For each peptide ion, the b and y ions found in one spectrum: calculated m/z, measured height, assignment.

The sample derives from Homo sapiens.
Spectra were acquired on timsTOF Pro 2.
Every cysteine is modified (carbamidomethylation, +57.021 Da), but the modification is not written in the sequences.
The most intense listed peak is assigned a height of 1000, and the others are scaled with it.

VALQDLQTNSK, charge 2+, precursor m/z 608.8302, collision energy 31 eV
234.145[920] [y2]
449.235[341] [y4]
577.294[295] [y5]
690.378[568] [y6]
768.425[318] [b7]
805.405[955] [y7]
933.464[261] [y8]
1046.548[1000] [y9]
1070.548[523] [b10]
1117.585[364] [y10]

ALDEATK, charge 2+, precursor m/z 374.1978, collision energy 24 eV
248.160[415] [y2]
319.198[435] [y3]
429.198[280] [b4]
448.240[295] [y4]
563.267[1000] [y5]
676.351[368] [y6]

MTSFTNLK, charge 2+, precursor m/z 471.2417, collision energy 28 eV
233.095[458] [b2]
260.197[1000] [y2]
374.240[559] [y3]
475.287[356] [y4]
622.356[407] [y5]
682.286[449] [b6]
709.388[415] [y6]
810.436[229] [y7]